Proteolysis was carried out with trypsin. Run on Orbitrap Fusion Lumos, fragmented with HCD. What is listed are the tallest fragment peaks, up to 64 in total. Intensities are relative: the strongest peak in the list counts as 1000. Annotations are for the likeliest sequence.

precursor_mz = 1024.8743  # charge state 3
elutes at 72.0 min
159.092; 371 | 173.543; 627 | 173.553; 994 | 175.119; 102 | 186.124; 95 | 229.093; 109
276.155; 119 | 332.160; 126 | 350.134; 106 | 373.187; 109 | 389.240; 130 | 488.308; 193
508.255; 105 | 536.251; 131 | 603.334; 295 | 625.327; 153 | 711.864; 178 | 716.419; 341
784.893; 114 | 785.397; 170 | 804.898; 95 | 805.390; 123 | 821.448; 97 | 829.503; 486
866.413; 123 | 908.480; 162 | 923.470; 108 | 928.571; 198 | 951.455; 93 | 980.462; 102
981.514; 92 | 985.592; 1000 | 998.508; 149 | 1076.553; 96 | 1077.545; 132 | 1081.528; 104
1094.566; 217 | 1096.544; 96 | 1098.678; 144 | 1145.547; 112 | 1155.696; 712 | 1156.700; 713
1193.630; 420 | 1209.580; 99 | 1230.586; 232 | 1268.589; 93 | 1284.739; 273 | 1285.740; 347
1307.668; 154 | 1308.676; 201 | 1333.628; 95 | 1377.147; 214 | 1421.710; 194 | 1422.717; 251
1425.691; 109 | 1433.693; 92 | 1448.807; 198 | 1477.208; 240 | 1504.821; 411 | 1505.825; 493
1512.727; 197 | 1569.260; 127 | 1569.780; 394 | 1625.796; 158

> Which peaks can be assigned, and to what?
* 276.155 = y2 +EK
* 389.240 = y3 +L
* 488.308 = y4 +V
* 603.334 = y5 +D
* 716.419 = y6 +L
* 829.503 = y7 +L
* 928.571 = y8 +V
* 985.592 = y9 +G
* 1098.678 = y10 +L
* 1155.696 = y11 +G
* 1284.739 = y12 +E
* 1504.821 = y14 +GY
* 625.327 = b6
* 821.448 = b8 +PV
* 908.480 = b9 +S
* 1094.566 = b10 +W
* 1193.630 = b11 +V
* 1307.668 = b12 +N
* 1421.710 = b13 +N
* 784.893 = b14 2+ +F
* 1625.796 = b15 +G
* 981.514 = y18-NH3 2+
* 1076.553 = b10-H2O
* 804.898 = b15-NH3 2+
* 229.093 = int. NN
* 350.134 = int. GYE
* 373.187 = int. VSW
* 159.092 = immonium W
* 785.397 = b14 2+ isotope
* 1156.700 = y11 isotope
* 1285.740 = y12 isotope
* 1308.676 = b12 isotope
* 1422.717 = b13 isotope
* 1505.825 = y14 isotope

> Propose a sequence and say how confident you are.
VSLTSHPVSWVNNFGYEGLGVLLDVLEK (prob. 0.99)

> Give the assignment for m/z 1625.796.
The peak at m/z 1625.796 is b15: the first 15 residues (VSLTSHPVSWVNNFG), charge 1+.